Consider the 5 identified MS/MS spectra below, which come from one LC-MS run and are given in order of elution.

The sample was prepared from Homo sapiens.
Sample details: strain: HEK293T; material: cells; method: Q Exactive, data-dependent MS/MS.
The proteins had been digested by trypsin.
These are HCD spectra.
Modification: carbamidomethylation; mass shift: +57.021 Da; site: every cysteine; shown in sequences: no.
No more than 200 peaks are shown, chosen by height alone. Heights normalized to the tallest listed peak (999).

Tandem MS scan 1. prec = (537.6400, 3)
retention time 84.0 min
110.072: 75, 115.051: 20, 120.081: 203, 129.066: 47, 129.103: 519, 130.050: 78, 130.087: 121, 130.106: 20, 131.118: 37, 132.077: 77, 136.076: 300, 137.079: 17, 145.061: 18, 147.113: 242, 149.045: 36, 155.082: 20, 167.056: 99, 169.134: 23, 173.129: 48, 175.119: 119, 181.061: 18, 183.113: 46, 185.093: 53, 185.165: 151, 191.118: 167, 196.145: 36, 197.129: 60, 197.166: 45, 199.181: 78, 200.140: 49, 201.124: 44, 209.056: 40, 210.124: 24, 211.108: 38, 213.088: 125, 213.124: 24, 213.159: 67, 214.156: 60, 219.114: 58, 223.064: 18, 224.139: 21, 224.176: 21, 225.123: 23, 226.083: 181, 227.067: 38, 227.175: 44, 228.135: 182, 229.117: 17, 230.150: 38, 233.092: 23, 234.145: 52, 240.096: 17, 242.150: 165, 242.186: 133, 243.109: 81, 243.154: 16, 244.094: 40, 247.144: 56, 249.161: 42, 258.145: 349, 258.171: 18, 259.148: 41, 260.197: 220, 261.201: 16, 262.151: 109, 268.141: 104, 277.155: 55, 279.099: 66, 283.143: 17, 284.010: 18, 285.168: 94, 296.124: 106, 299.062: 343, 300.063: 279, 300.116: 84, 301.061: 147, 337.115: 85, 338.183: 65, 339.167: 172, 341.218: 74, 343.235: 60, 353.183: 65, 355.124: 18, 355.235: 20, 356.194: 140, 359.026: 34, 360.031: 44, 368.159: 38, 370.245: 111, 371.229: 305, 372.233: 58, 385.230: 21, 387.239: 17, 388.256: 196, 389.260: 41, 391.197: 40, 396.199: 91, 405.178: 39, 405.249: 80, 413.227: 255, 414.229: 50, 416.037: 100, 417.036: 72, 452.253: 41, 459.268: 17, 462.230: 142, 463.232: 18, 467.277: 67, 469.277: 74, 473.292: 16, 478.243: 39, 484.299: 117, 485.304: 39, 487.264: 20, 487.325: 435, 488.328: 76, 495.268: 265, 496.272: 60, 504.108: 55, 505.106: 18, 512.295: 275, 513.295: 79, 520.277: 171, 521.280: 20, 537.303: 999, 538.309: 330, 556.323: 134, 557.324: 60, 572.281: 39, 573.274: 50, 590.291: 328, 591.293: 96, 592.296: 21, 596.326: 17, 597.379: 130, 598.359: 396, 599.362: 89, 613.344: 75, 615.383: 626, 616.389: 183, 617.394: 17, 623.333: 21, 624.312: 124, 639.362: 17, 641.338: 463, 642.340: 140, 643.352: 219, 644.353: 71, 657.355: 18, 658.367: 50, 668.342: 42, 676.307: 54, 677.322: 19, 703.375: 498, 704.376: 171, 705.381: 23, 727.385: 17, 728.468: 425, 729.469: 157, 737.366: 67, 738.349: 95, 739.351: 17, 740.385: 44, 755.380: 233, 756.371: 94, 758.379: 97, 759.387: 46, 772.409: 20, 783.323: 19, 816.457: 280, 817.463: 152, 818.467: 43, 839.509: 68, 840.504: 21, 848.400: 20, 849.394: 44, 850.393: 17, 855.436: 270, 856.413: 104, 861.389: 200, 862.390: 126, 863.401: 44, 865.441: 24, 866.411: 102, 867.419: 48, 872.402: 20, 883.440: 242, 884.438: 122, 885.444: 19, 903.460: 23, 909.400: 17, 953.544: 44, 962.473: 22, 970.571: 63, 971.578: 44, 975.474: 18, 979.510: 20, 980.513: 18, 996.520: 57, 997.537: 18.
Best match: QRQVENQLQVQLK (very strong, 99%)
Mass error: +5.1 ppm; Explained intensity: 40%; Precursor neutral mass: 1609.898 Da
Fragment annotation: 129.103 -> y1-H2O; 130.087 -> y1-NH3; 130.106 -> y1-H2O M+1; 147.113 -> y1; 242.186 -> y2-H2O; 260.197 -> y2; 261.201 -> y2 M+1; 268.141 -> b2-NH3; 285.168 -> b2; 341.218 -> internal LQV; 356.194 -> internal NQL; 370.245 -> y3-H2O; 371.229 -> y3-NH3; 372.233 -> y3-NH3 M+1; 385.230 -> a3; 388.256 -> y3; 389.260 -> y3 M+1; 396.199 -> b3-NH3; 413.227 -> b3; 414.229 -> b3 M+1; 469.277 -> internal QLQV; 484.299 -> a4; 485.304 -> a4 M+1; 487.325 -> y4; 488.328 -> y4 M+1; 495.268 -> b4-NH3; 496.272 -> b4-NH3 M+1; 512.295 -> b4; 513.295 -> b4 M+1; 598.359 -> y5-NH3; 599.362 -> y5-NH3 M+1; 613.344 -> a5; 615.383 -> y5; 616.389 -> y5 M+1; 617.394 -> y5 M+2; 623.333 -> b5-H2O; 624.312 -> b5-NH3; 641.338 -> b5; 642.340 -> b5 M+1; 727.385 -> a6; 728.468 -> y6; 729.469 -> y6 M+1; 737.366 -> b6-H2O; 738.349 -> b6-NH3; 739.351 -> b6-NH3 M+1; 755.380 -> b6; 866.411 -> b7-NH3; 867.419 -> b7-NH3 M+1; 883.440 -> b7; 884.438 -> b7 M+1; 885.444 -> b7 M+2; 953.544 -> y8-NH3; 970.571 -> y8; 971.578 -> y8 M+1; 996.520 -> b8

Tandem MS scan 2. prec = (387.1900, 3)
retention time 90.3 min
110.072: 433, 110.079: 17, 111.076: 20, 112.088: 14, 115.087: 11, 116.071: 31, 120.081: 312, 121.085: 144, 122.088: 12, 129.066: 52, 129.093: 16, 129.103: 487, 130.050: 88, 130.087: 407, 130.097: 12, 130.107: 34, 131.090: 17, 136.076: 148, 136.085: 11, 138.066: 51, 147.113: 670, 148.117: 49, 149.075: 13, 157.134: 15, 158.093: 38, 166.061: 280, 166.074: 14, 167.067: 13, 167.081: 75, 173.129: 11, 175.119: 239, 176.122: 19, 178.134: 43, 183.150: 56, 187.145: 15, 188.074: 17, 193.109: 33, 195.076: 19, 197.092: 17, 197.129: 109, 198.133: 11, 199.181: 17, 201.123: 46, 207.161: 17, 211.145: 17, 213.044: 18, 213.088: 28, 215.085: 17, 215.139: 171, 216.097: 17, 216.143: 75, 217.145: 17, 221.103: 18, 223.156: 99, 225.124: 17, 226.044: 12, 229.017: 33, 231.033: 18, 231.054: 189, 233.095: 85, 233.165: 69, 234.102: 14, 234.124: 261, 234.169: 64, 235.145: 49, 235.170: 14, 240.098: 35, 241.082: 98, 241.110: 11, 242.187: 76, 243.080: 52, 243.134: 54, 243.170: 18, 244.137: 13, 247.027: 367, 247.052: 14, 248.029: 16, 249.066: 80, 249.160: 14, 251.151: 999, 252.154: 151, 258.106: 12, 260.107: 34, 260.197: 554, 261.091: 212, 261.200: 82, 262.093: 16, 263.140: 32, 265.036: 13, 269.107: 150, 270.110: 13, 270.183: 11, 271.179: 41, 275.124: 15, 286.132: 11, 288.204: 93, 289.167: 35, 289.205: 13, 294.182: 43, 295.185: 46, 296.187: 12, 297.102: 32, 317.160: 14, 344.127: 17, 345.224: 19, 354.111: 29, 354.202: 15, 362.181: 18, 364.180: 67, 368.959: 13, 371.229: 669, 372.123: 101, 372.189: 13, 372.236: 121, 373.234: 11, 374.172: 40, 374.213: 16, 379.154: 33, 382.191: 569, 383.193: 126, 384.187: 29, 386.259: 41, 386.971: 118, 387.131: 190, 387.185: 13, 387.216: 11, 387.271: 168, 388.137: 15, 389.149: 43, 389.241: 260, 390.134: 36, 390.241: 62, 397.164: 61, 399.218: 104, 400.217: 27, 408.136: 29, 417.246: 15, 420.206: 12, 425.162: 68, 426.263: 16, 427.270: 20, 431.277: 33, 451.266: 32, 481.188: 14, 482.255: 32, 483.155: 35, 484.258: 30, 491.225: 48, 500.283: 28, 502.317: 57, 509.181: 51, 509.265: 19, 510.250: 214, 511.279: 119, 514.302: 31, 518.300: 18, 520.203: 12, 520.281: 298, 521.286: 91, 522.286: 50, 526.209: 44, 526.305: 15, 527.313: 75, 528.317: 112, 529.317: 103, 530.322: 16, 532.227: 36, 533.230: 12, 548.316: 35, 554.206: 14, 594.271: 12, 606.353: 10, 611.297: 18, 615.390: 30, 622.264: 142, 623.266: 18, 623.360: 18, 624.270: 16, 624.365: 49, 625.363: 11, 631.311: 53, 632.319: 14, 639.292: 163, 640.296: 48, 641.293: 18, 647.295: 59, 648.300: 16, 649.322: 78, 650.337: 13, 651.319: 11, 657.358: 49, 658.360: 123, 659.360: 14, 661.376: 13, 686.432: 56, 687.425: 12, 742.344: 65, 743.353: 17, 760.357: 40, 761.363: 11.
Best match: IHMQEMELK via the M+1 peak (strong, 90%)
Explained intensity: 56%; Precursor neutral mass: 1158.548 Da (M+1 peak)
Fragment annotation: 110.072 -> H immonium; 111.076 -> H immonium M+1; 129.103 -> y1-H2O; 130.087 -> y1-NH3; 131.090 -> y1-NH3 M+1; 147.113 -> y1; 148.117 -> y1 M+1; 215.139 -> internal EL-CO; 223.156 -> a2; 225.124 -> internal EL-H2O; 233.095 -> internal EM-CO; 242.187 -> y2-H2O; 243.080 -> internal EM-H2O; 243.134 -> internal EL; 243.170 -> y2-NH3; 244.137 -> internal EL M+1; 251.151 -> b2; 252.154 -> b2 M+1; 260.107 -> internal MQ; 260.197 -> y2; 261.091 -> internal EM; 261.200 -> y2 M+1; 262.093 -> internal EM M+1; 269.107 -> internal HM; 270.110 -> internal HM M+1; 364.180 -> b3-H2O; 371.229 -> y3-H2O; 372.123 -> internal EME-H2O; 372.236 -> y3-H2O M+1; 374.172 -> internal MEL; 382.191 -> b3; 383.193 -> b3 M+1; 389.149 -> internal MQE; 389.241 -> y3; 390.134 -> internal EME; 390.241 -> y3 M+1; 397.164 -> internal HMQ; 482.255 -> a4; 510.250 -> b4; 520.281 -> y4; 521.286 -> y4 M+1; 522.286 -> y4 M+2; 526.209 -> internal HMQE; 611.297 -> a5; 622.264 -> b5-NH3; 623.266 -> b5-NH3 M+1; 631.311 -> y5-H2O; 632.319 -> y5-H2O M+1; 639.292 -> b5; 640.296 -> b5 M+1; 641.293 -> b5 M+2; 649.322 -> y5; 760.357 -> y6-NH3; 761.363 -> y6-NH3 M+1

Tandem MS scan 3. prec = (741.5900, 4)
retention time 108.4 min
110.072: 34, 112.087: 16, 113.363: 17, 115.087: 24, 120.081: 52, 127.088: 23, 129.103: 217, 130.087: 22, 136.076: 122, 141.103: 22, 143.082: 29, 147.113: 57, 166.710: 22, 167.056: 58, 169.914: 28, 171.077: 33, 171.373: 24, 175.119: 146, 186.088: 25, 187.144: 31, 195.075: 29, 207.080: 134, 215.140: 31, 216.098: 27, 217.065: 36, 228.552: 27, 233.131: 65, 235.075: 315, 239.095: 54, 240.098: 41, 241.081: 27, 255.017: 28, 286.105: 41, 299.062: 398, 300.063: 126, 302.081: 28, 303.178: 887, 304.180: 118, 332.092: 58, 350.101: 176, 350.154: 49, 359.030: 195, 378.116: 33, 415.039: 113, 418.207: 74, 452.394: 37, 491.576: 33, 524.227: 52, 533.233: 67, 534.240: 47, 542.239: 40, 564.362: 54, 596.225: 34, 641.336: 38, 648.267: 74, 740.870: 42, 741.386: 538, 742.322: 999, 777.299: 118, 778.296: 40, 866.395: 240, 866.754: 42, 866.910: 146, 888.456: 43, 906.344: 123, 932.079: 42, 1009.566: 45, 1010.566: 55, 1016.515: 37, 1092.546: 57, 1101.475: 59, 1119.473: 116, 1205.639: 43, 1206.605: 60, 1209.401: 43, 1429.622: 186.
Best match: M(ox)SDPERGQTTLPFRPVTQEEDDDQR (strong, 90%)
Mass error: -1.8 ppm; Explained intensity: 40%; Precursor neutral mass: 2962.331 Da
Fragment annotation: 112.087 -> R-NH3 immonium; 120.081 -> F immonium; 171.077 -> b2-CH4SO; 175.119 -> y1; 186.088 -> internal GQ; 187.144 -> internal TL-CO; 207.080 -> a2; 215.140 -> internal TL; 217.065 -> b2-H2O; 235.075 -> b2; 286.105 -> b3-CH4SO; 303.178 -> y2; 304.180 -> y2 M+1; 332.092 -> b3-H2O; 350.101 -> b3; 418.207 -> y3; 533.233 -> y4; 534.240 -> y4 M+1; 648.267 -> y5; 777.299 -> y6; 778.296 -> y6 M+1; 866.395 -> y14 2+; 906.344 -> y7; 1101.475 -> b10-H2O; 1119.473 -> b10

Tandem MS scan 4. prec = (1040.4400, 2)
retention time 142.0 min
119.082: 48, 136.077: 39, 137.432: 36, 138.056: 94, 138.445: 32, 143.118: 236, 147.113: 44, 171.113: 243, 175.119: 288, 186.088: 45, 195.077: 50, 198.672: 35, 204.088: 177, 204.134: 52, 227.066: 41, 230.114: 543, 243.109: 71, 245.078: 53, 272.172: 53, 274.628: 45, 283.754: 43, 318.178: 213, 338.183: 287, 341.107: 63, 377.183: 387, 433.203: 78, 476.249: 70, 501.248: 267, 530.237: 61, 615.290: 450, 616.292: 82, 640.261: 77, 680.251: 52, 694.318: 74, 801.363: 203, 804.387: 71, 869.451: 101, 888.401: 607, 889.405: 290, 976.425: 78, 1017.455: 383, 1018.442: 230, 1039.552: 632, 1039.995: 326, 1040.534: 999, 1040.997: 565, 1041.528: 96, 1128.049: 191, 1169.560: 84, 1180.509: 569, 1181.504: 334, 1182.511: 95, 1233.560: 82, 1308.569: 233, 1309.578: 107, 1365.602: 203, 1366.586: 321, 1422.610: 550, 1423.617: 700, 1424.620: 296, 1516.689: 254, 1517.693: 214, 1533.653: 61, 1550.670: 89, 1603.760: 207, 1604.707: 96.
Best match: GLEDN(deam)QGGQYESWNYYR (strong, 90%) / GLEDNQGGQYESWNYYR via the M+1 peak (very weak, 5%)
Mass error: +2.3 ppm; Explained intensity: 46%; Precursor neutral mass: 2078.865 Da
Fragment annotation for the leading candidate: 136.077 -> Y immonium; 143.118 -> a2; 171.113 -> b2; 175.119 -> y1; 186.088 -> internal QG; 227.066 -> internal ED-H2O; 243.109 -> internal QGG; 245.078 -> internal ED; 338.183 -> y2; 501.248 -> y3; 615.290 -> y4; 616.292 -> y4 M+1; 640.261 -> b6-H2O; 801.363 -> y5; 888.401 -> y6; 889.405 -> y6 M+1; 1180.509 -> y8; 1181.504 -> y8 M+1; 1182.511 -> y8 M+2; 1308.569 -> y9; 1309.578 -> y9 M+1; 1422.610 -> y11; 1423.617 -> y11 M+1; 1424.620 -> y11 M+2; 1533.653 -> y12-NH3; 1550.670 -> y12

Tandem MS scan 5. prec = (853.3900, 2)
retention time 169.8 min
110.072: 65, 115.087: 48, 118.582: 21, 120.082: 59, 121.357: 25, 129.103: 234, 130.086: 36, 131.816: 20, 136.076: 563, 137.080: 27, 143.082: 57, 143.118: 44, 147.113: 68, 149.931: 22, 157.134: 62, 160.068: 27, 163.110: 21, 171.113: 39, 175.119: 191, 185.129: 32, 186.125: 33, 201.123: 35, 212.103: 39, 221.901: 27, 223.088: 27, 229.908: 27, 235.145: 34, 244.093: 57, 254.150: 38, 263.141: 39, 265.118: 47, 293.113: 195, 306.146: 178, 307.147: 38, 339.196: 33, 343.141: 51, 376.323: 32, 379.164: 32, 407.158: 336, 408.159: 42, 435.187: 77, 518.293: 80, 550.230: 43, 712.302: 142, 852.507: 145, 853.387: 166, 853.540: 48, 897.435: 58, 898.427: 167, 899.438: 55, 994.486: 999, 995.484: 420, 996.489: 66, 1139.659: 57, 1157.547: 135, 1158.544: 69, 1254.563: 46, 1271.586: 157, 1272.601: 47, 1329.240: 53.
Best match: (carb)-VYENYPTYDLTER (very strong, 99%)
Mass error: +1.4 ppm; Explained intensity: 70%; Precursor neutral mass: 1704.765 Da
Fragment annotation: 115.087 -> a1; 136.076 -> Y immonium; 137.080 -> Y immonium M+1; 143.082 -> b1; 175.119 -> y1; 244.093 -> internal EN; 265.118 -> internal TY; 293.113 -> internal YE; 306.146 -> b2; 307.147 -> b2 M+1; 407.158 -> internal YEN; 408.159 -> internal YEN M+1; 435.187 -> b3; 518.293 -> y4; 712.302 -> b5; 853.387 -> parent 2+; 897.435 -> y7; 994.486 -> y8; 995.484 -> y8 M+1; 996.489 -> y8 M+2; 1157.547 -> y9; 1158.544 -> y9 M+1; 1254.563 -> y10-NH3; 1271.586 -> y10